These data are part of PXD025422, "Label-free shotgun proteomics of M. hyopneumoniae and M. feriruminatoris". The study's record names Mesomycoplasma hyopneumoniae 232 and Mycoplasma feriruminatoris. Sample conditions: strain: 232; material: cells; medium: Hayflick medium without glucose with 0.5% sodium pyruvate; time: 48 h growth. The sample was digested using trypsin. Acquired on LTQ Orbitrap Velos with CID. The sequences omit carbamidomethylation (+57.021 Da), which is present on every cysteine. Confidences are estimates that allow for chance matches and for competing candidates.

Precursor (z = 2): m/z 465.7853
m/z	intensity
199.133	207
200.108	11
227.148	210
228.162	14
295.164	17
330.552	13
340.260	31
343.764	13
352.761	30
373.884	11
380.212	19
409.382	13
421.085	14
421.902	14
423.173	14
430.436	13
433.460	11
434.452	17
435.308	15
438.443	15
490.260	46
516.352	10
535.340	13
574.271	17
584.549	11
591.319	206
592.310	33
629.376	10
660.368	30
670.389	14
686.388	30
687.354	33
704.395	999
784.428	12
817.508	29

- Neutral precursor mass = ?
  It is 929.556 Da, since (m/z − 1.00728) × 2 gives that value.

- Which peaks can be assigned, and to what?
  704.395 [y6]; 591.319 [y5]; 490.260 [y4]; 687.354 [y6-17]; 340.260 [b3]; 686.388 [y6-18]; 817.508 [y7]; 574.271 [y5-17]; 784.428 [b7]

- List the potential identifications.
  IIITNTQK 99%

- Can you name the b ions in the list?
  b3 and b7.